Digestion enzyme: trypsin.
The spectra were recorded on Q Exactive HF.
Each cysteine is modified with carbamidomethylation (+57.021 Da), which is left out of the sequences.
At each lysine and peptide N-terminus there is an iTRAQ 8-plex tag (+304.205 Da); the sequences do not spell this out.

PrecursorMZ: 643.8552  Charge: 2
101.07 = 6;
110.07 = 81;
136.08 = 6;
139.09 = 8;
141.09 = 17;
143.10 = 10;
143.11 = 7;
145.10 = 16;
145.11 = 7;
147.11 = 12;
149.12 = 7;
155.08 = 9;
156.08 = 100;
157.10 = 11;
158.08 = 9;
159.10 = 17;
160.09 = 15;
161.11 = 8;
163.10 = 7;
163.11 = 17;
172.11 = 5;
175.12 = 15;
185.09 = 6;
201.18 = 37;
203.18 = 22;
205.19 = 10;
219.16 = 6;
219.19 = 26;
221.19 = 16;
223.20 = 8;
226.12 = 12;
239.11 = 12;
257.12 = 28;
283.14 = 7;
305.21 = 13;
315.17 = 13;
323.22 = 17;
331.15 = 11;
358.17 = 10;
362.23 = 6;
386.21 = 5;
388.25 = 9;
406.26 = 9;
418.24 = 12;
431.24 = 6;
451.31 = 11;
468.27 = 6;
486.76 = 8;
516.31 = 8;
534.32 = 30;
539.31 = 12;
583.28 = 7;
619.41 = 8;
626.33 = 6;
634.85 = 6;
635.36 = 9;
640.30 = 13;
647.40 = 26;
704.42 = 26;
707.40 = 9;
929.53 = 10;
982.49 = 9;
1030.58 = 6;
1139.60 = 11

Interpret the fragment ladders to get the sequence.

With a charge of 2+, the precursor at m/z 643.8552 amounts to 1285.696 Da as a neutral molecule.

y series, read from the C-terminus, starting from water plus a proton (19.018):
y1 156.08: +137.06 = H
y2 257.12: +101.04 = T
y3 358.17: +101.05 = T
y5 583.28: +225.11 = possibly P + Q (order not shown)
y6 640.30: +57.02 = G
Remaining mass between the last y ion and MH+: 646.40 = possibly R + W, after taking off the terminal +304.21 (order not shown)

The b ions, taken from the N-terminus, build up from a proton (1.007):
b1 406.26: +405.25 = T with the terminal +304.21
b2 534.32: +128.06 = Q
b3 647.40: +113.08 = L/I
b4 704.42: +57.02 = G
b6 929.53: +225.11 = possibly P + Q (order not shown)
b7 1030.58: +101.05 = T
Subtracting water and the last b ion from MH+: 238.11 = possibly H + T (order not shown)

Result: TQLG(225.11 Da)TTH, incomplete where a mass is shown. Mass does not tell L from I, so L stands for either.

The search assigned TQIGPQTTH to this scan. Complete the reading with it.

PQ weighs 225.111, for the gap of 225.11.
Whole peptide: calculated 1285.693 Da, measured 1285.696.

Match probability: 0.99
Labelled peaks: {"156.08": "y1", "257.12": "y2", "358.17": "y3", "583.28": "y5", "640.30": "y6", "406.26": "b1", "534.32": "b2", "647.40": "b3", "704.42": "b4", "929.53": "b6", "1030.58": "b7", "239.11": "y2-H2O", "283.14": "y5-H2O^2", "516.31": "b2-H2O", "619.41": "a3", "634.85": "prec-H2O^2", "155.08": "internal GP", "226.12": "internal PQ", "101.07": "immonium Q", "110.07": "immonium H"}